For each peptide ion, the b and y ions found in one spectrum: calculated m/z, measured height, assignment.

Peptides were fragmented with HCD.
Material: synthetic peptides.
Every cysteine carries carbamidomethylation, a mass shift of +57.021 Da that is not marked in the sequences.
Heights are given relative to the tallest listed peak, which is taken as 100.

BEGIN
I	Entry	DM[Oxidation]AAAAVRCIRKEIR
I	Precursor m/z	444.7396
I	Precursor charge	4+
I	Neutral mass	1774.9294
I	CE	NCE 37
质荷比  相对强度  归属
175.119  23  y1
263.070  9  b2
288.203  32  y2
334.107  2  b3
407.767  2  y6 2+
410.580  2  y9 3+
417.246  6  y3
434.259  6  y10 3+
457.938  29  y11 3+
481.617  65  y12 3+
487.782  7  y7 2+
505.296  100  y13 3+
545.341  7  y4
554.308  1  y14 3+
686.404  1  y11 2+
END

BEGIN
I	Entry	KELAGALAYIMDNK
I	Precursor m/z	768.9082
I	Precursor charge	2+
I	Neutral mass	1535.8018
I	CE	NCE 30
质荷比  相对强度  归属
147.113  31  y1
258.145  36  b2
261.156  100  y2
371.229  48  b3
376.183  38  y3
442.266  41  b4
459.258  3  b9 2+
499.287  14  b5
507.223  78  y4
515.800  2  b10 2+
570.325  45  b6
620.307  47  y5
683.409  48  b7
754.446  53  b8
783.371  52  y6
854.408  62  y7
917.509  59  b9
967.492  52  y8
1030.593  52  b10
1038.529  24  y9
1095.550  93  y10
1161.634  17  b11
1166.587  79  y11
1276.661  33  b12
1279.672  65  y12
1390.703  10  b13
1408.714  38  y13
END

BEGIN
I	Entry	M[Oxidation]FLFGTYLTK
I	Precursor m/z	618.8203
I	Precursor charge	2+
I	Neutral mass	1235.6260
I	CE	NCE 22
质荷比  相对强度  归属
147.113  4  y1
248.160  7  y2
295.111  46  b2
361.245  5  y3
408.195  67  b3
524.308  3  y4
555.264  13  b4
625.356  5  y5
682.377  45  y6
829.445  100  y7
876.396  1  b7
942.529  60  y8
989.480  2  b8
1089.598  10  y9
1090.528  2  b9
END

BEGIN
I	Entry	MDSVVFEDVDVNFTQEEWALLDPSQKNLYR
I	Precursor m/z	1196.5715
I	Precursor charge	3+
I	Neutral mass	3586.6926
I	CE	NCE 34
质荷比  相对强度  归属
175.119  7  y1
247.075  21  b2
334.107  27  b3
338.182  6  y2
433.175  15  b4
451.266  3  y3
503.277  5  y8 2+
532.244  6  b5
565.309  8  y4
693.404  5  y5
908.495  2  y7
923.382  1  b8
1005.548  100  y8
1046.029  1  y17 2+
1119.563  2  y18 2+
1120.575  19  y9
1176.585  2  y19 2+
1226.119  1  y20 2+
1233.659  10  y10
1283.632  1  y21 2+
1346.743  10  y11
1417.780  8  y12
1603.859  4  y13
1732.902  2  y14
1990.003  1  y16
END

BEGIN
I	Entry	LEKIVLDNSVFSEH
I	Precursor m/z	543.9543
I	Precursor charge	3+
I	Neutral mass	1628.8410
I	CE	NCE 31
质荷比  相对强度  归属
156.077  49  y1
260.114  6  y4 2+
285.119  11  y2
309.648  2  y5 2+
371.229  9  b3
372.151  29  y3
406.250  4  b7 2+
463.271  2  b8 2+
484.313  9  b4
506.787  6  b9 2+
519.220  100  y4
583.381  15  b5
618.288  24  y5
694.364  5  y12 2+
696.465  8  b6
705.320  11  y6
758.886  2  y13 2+
811.492  8  b7
819.363  5  y7
925.535  4  b8
934.390  5  y8
1012.567  6  b9
1047.474  2  y9
1146.543  2  y10
END

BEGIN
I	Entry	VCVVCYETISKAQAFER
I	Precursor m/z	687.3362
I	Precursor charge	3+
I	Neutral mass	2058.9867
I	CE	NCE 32
质荷比  相对强度  归属
175.119  9  y1
260.106  100  b2
304.162  3  y2
359.175  41  b3
425.233  2  y7 2+
451.230  4  y3
458.243  3  b4
468.749  5  y8 2+
522.267  9  y4
525.291  3  y9 2+
575.814  9  y10 2+
640.336  9  y11 2+
650.326  11  y5
721.363  30  y6
721.867  23  y12 2+
801.883  61  y13 2+
849.458  14  y7
851.417  69  y14 2+
900.951  54  y15 2+
936.490  46  y8
980.966  15  y16 2+
1049.574  12  y9
1150.621  19  y10
1279.664  12  y11
1442.727  7  y12
END

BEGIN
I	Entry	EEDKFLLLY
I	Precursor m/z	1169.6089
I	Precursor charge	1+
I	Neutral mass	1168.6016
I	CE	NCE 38
质荷比  相对强度  归属
259.092  22  b2
295.165  8  y2
374.119  16  b3
502.214  36  b4
649.283  100  b5
762.367  40  b6
875.451  8  b7
END

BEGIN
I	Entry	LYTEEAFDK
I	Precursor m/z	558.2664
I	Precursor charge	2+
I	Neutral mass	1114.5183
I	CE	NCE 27
质荷比  相对强度  归属
147.113  2  y1
262.140  3  y2
277.155  27  b2
378.202  3  b3
409.208  4  y3
420.193  4  y7 2+
480.245  6  y4
501.724  3  y8 2+
609.288  9  y5
738.330  13  y6
839.378  100  y7
1002.441  17  y8
END

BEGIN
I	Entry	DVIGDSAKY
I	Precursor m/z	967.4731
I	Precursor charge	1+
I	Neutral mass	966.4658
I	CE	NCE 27
质荷比  相对强度  归属
215.103  27  b2
310.176  60  y2
328.187  24  b3
381.213  25  y3
385.208  13  b4
468.245  71  y4
500.235  23  b5
583.272  16  y5
587.267  32  b6
640.294  100  y6
658.304  31  b7
753.378  51  y7
786.399  14  b8
852.446  23  y8
END

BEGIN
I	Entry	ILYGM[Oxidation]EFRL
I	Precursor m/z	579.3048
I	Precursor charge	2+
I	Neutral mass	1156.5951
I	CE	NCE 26
质荷比  相对强度  归属
227.175  37  b2
288.203  2  y2
356.178  2  y5 2+
390.239  3  b3
435.271  4  y3
466.221  39  y7 2+
513.758  2  b8 2+
522.763  11  y8 2+
564.314  5  y4
711.349  6  y5
768.371  37  y6
931.434  100  y7
1044.518  13  y8
END

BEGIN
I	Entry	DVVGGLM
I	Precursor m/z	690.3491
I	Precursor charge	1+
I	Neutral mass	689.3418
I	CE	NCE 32
质荷比  相对强度  归属
150.058  32  y1
215.103  100  b2
263.142  31  y2
314.171  31  b3
320.164  5  y3
371.193  9  b4
377.185  16  y4
428.214  56  b5
476.254  23  y5
541.298  11  b6
END